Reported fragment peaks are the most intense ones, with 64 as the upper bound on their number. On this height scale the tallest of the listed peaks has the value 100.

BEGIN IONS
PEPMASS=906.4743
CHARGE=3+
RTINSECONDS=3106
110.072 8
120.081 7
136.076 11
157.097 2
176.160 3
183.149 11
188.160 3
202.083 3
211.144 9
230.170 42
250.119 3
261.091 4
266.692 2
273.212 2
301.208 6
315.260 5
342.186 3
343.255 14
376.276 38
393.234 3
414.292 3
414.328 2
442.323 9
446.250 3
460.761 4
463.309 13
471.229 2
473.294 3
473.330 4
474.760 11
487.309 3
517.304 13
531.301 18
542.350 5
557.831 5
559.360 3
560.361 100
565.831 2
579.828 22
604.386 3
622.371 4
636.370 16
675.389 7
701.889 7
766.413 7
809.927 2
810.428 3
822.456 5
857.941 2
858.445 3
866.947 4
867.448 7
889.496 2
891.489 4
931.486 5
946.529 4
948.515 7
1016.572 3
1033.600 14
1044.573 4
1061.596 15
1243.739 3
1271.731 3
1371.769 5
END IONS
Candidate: (tmt)-YREVNGLPIMESNYFDPSK(tmt)
Conf.: 99%
PTMs: a TMT 6/10/11-plex tag on the N-terminus and a TMT 6/10/11-plex tag on K19
Formula: C117[13C]8H191N27[15N]2O36S
Monoisotopic mass: 2716.3936 Da
Explained intensity: 77%
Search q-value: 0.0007
Species: Mus musculus
Neutral mass: 2716.401 Da
Explained peaks: 560.361 is y3; 230.170 is whole tag; 376.276 is y1; 579.828 is b8(2+); 531.301 is b7(2+); 636.370 is b9(2+); 1061.596 is b7; 1033.600 is a7; 463.309 is y2; 136.076 is immonium Y; 183.149 is LP-CO internal; 474.760 is b6(2+); 211.144 is LP internal; 948.515 is b6; 766.413 is b11(2+); 867.448 is b13(2+) M+1; 701.889 is b10(2+); 120.081 is immonium F; 675.389 is y4; 822.456 is y5; 931.486 is b6-NH3; 542.350 is y3-H2O; 261.091 is ME internal; 1044.573 is b7-NH3; 866.947 is b13(2+); 891.489 is b5; 810.428 is b12(2+) M+1; 1243.739 is a9; 202.083 is SN internal; 858.445 is b13-H2O(2+) M+1; 1271.731 is b9; 446.250 is b5(2+); 342.186 is PIM internal; 393.234 is b1; 809.927 is b12(2+); 857.941 is b13-H2O(2+); 471.229 is PIME internal

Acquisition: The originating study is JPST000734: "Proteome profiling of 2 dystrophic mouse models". The sample derives from Mus musculus. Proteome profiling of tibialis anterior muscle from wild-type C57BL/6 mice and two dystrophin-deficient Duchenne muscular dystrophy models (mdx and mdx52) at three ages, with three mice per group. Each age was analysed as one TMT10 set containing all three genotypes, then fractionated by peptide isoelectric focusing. The proteins underwent trypsin digestion. Spectra from Q Exactive, fragmentation method HCD.